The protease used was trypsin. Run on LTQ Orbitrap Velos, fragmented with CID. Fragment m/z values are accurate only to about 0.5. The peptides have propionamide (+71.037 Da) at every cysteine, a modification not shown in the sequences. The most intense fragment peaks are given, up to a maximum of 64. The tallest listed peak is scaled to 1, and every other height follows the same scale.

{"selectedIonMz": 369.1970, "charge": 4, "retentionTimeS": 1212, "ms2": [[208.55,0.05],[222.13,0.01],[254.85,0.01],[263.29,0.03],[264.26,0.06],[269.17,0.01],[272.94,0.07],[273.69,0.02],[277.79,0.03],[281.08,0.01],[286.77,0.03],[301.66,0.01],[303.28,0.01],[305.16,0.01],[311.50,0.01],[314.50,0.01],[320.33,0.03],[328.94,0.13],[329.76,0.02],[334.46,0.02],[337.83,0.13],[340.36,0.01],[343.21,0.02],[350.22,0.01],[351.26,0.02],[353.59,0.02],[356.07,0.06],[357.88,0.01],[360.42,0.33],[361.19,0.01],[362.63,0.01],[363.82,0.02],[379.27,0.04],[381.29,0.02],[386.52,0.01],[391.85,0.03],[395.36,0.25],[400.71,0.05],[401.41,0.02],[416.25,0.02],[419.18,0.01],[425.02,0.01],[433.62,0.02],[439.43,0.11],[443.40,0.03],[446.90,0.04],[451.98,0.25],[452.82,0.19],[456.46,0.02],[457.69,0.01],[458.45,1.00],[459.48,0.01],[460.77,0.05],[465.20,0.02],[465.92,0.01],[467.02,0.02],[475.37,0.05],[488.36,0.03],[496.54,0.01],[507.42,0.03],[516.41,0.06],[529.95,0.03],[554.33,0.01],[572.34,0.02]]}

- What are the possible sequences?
  TGRQEIDEELRK
Match confidence: 99%

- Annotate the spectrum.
  - y5++, 337.83
- y6++, 395.36
- b7++, 400.71
- y3, 416.25
- y10+++, 439.43
- y7++, 451.98
- y11+++, 458.45
- y8++, 516.41
- b5, 572.34

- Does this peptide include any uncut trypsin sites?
  Yes, 2: after R3 and R11.